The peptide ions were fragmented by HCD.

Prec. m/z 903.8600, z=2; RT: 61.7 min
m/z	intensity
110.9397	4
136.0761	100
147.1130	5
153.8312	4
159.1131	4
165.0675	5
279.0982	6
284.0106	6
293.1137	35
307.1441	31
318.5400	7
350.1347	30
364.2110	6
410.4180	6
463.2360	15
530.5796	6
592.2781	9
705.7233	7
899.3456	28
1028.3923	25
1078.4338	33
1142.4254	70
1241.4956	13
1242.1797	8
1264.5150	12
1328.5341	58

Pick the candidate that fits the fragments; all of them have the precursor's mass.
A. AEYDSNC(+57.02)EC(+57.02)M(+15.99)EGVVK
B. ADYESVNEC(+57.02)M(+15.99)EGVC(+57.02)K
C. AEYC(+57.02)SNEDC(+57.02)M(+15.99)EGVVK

Choice B, ADYESVNEC(+57.02)M(+15.99)EGVC(+57.02)K. b and y ions matched to peaks: 3 for A, 10 for B and 1 for C.

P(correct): 0.90
Marked peaks: 136.0761: Imm-Y | 1142.4254: y9 | 1328.5341: y11 | 293.1137: internal-YE | 1078.4338: y9-CH4SO | 307.1441: y2 | 350.1347: b3 | 899.3456: y7 | 1028.3923: y8 | 463.2360: y4 | 1241.4956: y10 | 592.2781: y5 | 279.0982: internal-DY | 147.1130: y1